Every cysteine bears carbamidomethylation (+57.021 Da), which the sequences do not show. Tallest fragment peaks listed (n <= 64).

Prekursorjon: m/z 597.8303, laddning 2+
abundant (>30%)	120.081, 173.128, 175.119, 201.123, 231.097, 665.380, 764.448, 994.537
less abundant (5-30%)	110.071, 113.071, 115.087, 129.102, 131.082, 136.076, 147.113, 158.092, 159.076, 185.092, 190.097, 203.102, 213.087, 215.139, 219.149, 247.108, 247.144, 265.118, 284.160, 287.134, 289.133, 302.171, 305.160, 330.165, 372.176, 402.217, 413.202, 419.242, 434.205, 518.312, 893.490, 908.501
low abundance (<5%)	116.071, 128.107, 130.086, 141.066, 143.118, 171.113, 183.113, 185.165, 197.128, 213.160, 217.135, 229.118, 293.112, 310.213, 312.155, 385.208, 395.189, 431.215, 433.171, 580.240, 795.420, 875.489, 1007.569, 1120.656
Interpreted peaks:
175.119 y1 +R
419.242 y3 +LM
518.312 y4 +V
665.380 y5 +F
764.448 y6 +V
893.490 y7 +E
994.537 y8 +T
201.123 b2 +SL
302.171 b3 +T
431.215 b4 +E
158.092 y1-NH3
289.133 y2-NH3
402.217 y3-NH3
183.113 b2-H2O
284.160 b3-H2O
413.202 b4-H2O
173.128 a2
185.165 int. VL-CO
197.128 int. LT-H2O
203.102 int. TE-CO
213.087 int. TE-H2O
213.160 int. VL
215.139 int. LT
219.149 int. VF-CO
229.118 int. EV
231.097 int. TE
247.144 int. VF
312.155 int. TEV-H2O
330.165 int. TEV
120.081 F immonium
Peptide: SLTEVFVLMR
ID confidence: 99%
Modified residues: none | Chemical formula: C54H91N13O15S | Matched intensity: 74% | Bond coverage: 7 of 9 | Neutral mass: 1193.646 Da | Order not fixed by the main ion series: S1-L2, L8-M9

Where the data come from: Species in the dataset: Spodoptera frugiperda and Trichoplusia ni. Sample conditions: strain: Sf21; material: cells; extract: tryptic peptides, high pH reversed-phase prefractionated; method: MaxQuant Andromeda peak list, HCD FTMS. The peptides result from digestion with trypsin. Peaks come from MaxQuant's processed lists, in which most multiply charged fragments are given as 1+.